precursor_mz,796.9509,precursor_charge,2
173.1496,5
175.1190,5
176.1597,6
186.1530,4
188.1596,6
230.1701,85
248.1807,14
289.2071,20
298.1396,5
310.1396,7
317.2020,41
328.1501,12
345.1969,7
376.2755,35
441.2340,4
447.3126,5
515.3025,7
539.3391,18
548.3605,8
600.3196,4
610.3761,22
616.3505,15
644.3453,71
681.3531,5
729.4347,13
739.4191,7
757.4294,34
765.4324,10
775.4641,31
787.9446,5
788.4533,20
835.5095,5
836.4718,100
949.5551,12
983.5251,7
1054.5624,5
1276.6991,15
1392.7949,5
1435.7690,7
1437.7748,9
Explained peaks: 230.1701 = cleaved tag; 289.2071 = a1; 298.1396 = PEA internal; 310.1396 = PTE-18 internal; 317.2020 = b1; 328.1501 = PTE internal; 376.2755 = y1; 441.2340 = PTEI internal; 515.3025 = b3; 539.3391 = y2; 610.3761 = y3; 616.3505 = a4; 644.3453 = b4; 729.4347 = a5; 739.4191 = y4; 757.4294 = b5; 787.9446 = precursor-18^2; 836.4718 = y5; 949.5551 = y6; 983.5251 = b7; 1054.5624 = b8; 1276.6991 = y9
Call: (tmt)-SPTEIPEAYK(tmt) (99%)
Modified residues: a TMT 6/10/11-plex tag on the N-terminus and a TMT 6/10/11-plex tag on K10 | Monoisotopic mass: 1591.8863 Da | Error: +0.6 ppm | From protein: GM09012p (Dmel\CG1764, Q9VYF0) | Location: 218-227 | Species: Drosophila melanogaster | Residues the ladder does not order: P2-T3

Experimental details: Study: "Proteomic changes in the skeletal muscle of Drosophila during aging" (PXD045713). Material from Drosophila melanogaster was analysed. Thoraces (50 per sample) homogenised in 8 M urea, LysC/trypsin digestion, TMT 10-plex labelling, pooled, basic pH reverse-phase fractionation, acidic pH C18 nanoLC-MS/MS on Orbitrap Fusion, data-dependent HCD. Sample conditions: run type: fraction series; strain: w1118; material: thorax (skeletal muscle), male; mixed conditions: age 1 week and 8 weeks; fraction: 11. Digested with trypsin. Tandem mass spectra were obtained on Orbitrap Fusion by means of HCD fragmentation.